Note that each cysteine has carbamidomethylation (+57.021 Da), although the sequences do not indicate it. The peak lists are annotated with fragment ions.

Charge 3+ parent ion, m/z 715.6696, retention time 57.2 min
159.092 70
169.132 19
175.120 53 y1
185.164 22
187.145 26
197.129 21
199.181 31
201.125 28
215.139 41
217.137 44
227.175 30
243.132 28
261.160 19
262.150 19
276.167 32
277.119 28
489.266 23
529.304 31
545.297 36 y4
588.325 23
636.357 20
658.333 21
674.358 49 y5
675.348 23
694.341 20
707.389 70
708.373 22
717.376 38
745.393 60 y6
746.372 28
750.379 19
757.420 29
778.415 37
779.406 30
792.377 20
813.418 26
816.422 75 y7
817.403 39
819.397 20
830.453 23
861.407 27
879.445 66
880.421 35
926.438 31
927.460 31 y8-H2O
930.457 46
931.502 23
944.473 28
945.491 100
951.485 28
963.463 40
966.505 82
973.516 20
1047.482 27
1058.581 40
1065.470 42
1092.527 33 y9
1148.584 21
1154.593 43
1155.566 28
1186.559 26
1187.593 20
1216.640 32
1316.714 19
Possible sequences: {"EDFELQGYAFEAAEEQLR": "90%"}
PTMs: none
Elemental formula: C95H137N23O34
Mass error: +8.0 ppm
Intensity explained: 15%
Cleavages seen: 6 of 17
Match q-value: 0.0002
Protein match: Beta-ureidopropionase (UPB1, Q9UBR1)
Protein's organism: Homo sapiens
Order not shown by the fragments: E1-A9, F10-E11, E15-L17

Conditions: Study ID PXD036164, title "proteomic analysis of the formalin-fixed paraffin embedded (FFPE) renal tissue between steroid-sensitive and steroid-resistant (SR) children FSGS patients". The sample comes from Homo sapiens. Experimental condition: material: kidney biopsy, formalin-fixed paraffin-embedded; clinical group: focal segmental glomerulosclerosis (children). Proteins were proteolysed with trypsin. The fragmentation method was HCD, and the measurements were made on Q Exactive HF.